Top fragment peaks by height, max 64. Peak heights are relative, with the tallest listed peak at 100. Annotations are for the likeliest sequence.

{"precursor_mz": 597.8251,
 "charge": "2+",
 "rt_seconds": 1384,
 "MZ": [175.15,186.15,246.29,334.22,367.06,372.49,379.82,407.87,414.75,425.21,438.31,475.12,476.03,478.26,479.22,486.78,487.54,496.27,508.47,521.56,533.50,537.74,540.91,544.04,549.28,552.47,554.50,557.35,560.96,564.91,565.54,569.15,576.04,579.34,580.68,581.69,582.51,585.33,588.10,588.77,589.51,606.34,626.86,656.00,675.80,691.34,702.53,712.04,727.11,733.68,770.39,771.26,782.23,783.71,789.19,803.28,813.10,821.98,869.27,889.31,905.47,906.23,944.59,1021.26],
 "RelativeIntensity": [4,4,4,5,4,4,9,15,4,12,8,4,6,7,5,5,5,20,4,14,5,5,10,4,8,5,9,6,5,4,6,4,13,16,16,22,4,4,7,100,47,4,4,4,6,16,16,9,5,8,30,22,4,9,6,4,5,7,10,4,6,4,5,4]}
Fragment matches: y1+ 175.15; b4-H2O+ 475.12; p-H2O++ 588.77; y6+ 702.53; b8-H2O+ 889.31
Leading candidate: QNLHPMSVLR
Assignment confidence: highly likely
Runners-up: none in contention
Mods: none
Precursor mass error: +1.5 ppm
Intensity explained: 20%
Bond coverage: 2 of 9
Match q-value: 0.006
From protein: Citrate synthase (C8U37_101224, A0A2T5IRC6)
Organism: Trichococcus patagoniensis
Measured neutral mass: 1193.636 Da
Order not fixed by the main ion series: Q1-H4, P5-L9

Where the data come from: The sample was prepared from Trichococcus patagoniensis. The sample: strain: DSM 18806T; material: cells; treatment: growth at 30 °C; extract: French press lysate, in-gel tryptic digest; fraction: gel slice c. The proteins were cleaved with trypsin. Instrument and fragmentation method: LTQ Orbitrap, CID. Expect fragment mass errors of up to 0.5 m/z.